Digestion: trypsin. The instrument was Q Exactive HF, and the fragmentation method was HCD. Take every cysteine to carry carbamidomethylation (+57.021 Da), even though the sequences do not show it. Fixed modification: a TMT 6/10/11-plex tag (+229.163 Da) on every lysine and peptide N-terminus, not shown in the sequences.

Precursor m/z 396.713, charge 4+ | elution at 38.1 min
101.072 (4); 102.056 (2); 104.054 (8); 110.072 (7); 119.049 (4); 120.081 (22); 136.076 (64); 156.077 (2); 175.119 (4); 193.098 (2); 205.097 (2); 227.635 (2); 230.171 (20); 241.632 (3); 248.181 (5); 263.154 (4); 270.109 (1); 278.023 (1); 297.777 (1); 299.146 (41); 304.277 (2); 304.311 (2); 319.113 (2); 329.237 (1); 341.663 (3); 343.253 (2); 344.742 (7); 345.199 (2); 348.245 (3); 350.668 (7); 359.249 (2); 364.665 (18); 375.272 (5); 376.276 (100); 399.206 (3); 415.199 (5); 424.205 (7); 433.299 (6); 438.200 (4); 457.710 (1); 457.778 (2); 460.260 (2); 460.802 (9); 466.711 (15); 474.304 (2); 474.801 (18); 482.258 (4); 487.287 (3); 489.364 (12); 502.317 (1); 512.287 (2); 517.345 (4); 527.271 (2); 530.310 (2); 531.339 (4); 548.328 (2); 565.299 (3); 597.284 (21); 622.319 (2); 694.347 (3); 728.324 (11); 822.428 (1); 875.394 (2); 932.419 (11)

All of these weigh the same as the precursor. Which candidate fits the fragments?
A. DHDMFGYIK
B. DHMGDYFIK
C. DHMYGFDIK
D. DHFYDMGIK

Selected: A, DHDMFGYIK. Matched b and y ions stand at 13 for A, 5 for B, 5 for C and 5 for D.

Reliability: 99%
Fragment matches: 376.28 is y1 | 136.08 is Imm-Y | 299.15 is b3++ | 120.08 is Imm-F | 597.28 is b3 | 230.17 is intact tag | 364.67 is b4++ | 466.71 is b6++ | 489.36 is y2 | 728.32 is b4 | 932.42 is b6 | 104.05 is Imm-M | 110.07 is Imm-H | 482.26 is b2 | 438.20 is b5++ | 241.63 is b2++ | 345.20 is b1 | 359.25 is y1-NH3 | 205.10 is int. FG | 875.39 is b5 | 457.71 is b6-H2O++